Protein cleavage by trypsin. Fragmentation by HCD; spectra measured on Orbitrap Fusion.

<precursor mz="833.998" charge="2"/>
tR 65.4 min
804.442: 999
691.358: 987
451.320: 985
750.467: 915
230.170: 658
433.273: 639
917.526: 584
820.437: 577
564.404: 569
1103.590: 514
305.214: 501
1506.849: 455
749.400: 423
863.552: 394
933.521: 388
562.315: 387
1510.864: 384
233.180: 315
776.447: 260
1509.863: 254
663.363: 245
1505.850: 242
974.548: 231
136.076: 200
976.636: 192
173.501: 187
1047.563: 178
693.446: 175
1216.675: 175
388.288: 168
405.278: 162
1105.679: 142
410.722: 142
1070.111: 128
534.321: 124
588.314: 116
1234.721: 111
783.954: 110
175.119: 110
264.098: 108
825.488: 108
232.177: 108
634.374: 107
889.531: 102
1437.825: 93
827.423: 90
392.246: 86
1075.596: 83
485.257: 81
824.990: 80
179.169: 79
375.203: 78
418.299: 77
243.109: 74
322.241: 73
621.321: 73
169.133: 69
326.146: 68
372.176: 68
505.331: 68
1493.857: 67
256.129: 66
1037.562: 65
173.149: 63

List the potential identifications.
(tmtpro)-QEELLGELK(tmtpro)
Probability correct: 99%

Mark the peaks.
305.21 cleaved tag; 372.18 EEL internal; 405.28 a1; 433.27 b1; 451.32 y1; 485.26 EELL internal; 534.32 a2; 562.32 b2; 564.40 y2; 663.36 a3; 691.36 b3; 693.45 y3; 750.47 y4; 776.45 a4; 804.44 b4; 824.99 prec-H2O++; 825.49 prec-NH3++; 863.55 y5; 889.53 a5; 917.53 b5; 974.55 b6; 976.64 y6; 1075.60 a7; 1103.59 b7; 1105.68 y7; 1216.68 b8; 1234.72 y8

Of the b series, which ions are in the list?
b1, b2, b3, b4, b5, b6, b7 and b8.

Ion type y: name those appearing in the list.
y1, y2, y3, y4, y5, y6, y7 and y8.